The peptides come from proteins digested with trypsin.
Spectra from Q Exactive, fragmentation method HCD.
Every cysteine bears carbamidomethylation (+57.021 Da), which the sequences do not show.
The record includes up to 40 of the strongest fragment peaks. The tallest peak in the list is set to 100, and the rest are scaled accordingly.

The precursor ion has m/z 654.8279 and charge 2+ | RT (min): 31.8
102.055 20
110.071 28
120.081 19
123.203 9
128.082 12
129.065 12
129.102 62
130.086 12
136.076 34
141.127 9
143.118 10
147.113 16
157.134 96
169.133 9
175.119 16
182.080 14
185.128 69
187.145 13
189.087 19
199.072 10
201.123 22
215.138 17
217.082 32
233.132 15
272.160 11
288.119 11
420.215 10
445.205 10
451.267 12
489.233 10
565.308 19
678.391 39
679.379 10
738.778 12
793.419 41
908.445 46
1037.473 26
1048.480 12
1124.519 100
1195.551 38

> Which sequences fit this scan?
LASEDDLNRLY
Probability: 0.99

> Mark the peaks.
182.080,y_1
451.267,y_3
565.308,y_4
678.391,y_5
793.419,y_6
908.445,y_7
1124.519,y_9
1195.551,y_10
185.128,b_2
272.160,b_3
157.134,a_2
189.087,int. SE-CO
199.072,int. SE-H2O
217.082,int. SE
288.119,int. ASE
102.055,imm. E
136.076,imm. Y

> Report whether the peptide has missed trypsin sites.
Cleavage was missed after R9, for a total of 1.

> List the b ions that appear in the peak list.
b2 and b3.

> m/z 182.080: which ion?
It is y_1 at m/z 182.080: the last residue (Y), charge 1+.

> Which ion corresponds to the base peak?
Peak m/z 1124.519 -> y_9: the last 9 residues (SEDDLNRLY), charge 1+.